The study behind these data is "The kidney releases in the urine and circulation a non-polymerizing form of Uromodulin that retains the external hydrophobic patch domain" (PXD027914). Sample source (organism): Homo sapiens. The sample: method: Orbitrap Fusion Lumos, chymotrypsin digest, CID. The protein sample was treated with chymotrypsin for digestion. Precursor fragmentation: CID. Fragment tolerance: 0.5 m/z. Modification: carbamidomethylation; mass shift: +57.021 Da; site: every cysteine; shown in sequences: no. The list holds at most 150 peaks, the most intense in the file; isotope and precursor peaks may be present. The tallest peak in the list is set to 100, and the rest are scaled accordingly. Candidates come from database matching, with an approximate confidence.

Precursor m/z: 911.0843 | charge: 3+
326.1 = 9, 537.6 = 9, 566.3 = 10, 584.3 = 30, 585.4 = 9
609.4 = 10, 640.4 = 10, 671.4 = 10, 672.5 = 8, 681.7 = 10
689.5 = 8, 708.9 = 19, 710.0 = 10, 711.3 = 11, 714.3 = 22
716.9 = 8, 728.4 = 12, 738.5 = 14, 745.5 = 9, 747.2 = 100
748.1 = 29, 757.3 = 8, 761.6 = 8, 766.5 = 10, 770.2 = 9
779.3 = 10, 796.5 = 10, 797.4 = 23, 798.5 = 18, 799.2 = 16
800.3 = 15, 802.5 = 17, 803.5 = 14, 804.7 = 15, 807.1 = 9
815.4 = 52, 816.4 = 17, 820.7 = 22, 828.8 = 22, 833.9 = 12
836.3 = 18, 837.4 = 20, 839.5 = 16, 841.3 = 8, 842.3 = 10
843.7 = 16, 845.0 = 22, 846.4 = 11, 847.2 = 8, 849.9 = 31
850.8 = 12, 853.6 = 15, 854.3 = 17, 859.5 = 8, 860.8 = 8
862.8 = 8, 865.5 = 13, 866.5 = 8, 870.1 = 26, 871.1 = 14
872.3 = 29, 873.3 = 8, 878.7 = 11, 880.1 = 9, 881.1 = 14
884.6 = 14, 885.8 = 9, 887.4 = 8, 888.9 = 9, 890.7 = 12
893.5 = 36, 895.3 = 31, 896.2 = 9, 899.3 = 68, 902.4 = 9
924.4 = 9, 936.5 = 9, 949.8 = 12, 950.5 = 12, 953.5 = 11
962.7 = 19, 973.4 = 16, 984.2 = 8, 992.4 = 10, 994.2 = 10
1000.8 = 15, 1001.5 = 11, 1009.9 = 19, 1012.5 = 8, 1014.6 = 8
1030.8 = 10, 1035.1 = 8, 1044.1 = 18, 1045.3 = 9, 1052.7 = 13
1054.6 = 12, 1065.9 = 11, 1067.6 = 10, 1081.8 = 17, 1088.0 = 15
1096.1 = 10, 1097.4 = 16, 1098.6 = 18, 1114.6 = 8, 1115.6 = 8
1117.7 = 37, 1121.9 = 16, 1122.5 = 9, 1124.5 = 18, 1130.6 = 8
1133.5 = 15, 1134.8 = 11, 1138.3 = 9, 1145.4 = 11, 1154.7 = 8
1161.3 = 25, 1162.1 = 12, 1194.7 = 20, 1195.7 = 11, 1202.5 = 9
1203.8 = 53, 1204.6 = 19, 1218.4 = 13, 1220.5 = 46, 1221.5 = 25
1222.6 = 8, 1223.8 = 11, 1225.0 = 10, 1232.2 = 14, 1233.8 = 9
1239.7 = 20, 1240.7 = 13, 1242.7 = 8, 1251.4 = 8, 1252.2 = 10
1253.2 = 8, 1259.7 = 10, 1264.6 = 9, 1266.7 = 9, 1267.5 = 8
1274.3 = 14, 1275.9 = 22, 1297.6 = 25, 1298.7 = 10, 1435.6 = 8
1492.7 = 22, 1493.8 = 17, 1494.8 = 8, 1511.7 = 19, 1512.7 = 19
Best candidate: TQPASVSGSPGQSITISCTGTSSDVGSY, 0.90
Error: +0.7 ppm; Bonds covered: 11 of 27; Observed mass: 2730.231 Da; Order not fixed by the main ion series: T1-V6, S9-I14, T15-I16, T19-T21, S22-V25
Fragment ions:
326.1 y3
714.3 y7
973.4 y10
1133.5 y11
1220.5 y12
584.3 b6
671.4 b7
728.4 b8
1297.6 b14
1511.7 b16
880.1 b18^2
1203.8 b25^2
1232.2 b26^2
1275.9 b27^2
854.3 y9-H2O
1202.5 y12-H2O
1242.7 y26-H2O^2
566.3 b6-H2O
797.4 b9-H2O or y8-H2O
815.4 y8 or b9
585.4 b6+i
1221.5 y12+i
1298.7 b14+i
1512.7 b16+i